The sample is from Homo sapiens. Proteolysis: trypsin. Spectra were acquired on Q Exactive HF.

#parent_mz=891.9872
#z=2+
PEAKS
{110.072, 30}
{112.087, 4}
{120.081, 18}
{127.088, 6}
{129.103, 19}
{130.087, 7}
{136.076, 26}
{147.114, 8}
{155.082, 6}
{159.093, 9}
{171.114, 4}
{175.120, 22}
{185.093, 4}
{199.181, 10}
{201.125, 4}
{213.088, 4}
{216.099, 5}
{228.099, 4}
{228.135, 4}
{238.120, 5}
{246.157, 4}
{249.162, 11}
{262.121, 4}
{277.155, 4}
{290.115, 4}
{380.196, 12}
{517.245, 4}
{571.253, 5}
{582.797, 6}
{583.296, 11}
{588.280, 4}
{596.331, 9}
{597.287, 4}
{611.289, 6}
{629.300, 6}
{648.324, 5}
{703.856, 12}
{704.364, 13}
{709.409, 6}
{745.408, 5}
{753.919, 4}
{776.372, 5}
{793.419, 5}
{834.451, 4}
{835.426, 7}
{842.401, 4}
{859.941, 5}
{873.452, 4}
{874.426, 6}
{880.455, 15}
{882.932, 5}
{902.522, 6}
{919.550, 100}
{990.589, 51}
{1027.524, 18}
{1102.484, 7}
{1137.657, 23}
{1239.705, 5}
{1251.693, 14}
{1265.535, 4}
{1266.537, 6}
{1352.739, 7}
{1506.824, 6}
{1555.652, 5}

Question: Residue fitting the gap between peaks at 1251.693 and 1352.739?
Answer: The separation is 101.046, consistent with threonine (T) at residue mass 101.048.

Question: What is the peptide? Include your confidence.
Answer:
  LYGPTNFAPIINHVAR	0.99

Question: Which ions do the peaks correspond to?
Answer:
110.072,imm(H)
112.087,imm(R-NH3)
120.081,imm(F)
127.088,internal-GP-CO
136.076,imm(Y)
155.082,internal-GP
171.114,internal-VA
175.120,y1+
216.099,internal-TN
228.135,internal-IN
246.157,y2+
249.162,a2+
262.121,internal-NF
277.155,b2+
596.331,y5+
629.300,b6-NH3+
709.409,y6+
745.408,y14-NH3++
753.919,y14++
776.372,b7-NH3+
902.522,y8-NH3+
919.550,y8+
990.589,y9+
1137.657,y10+
1251.693,y11+
1352.739,y12+
1506.824,y14+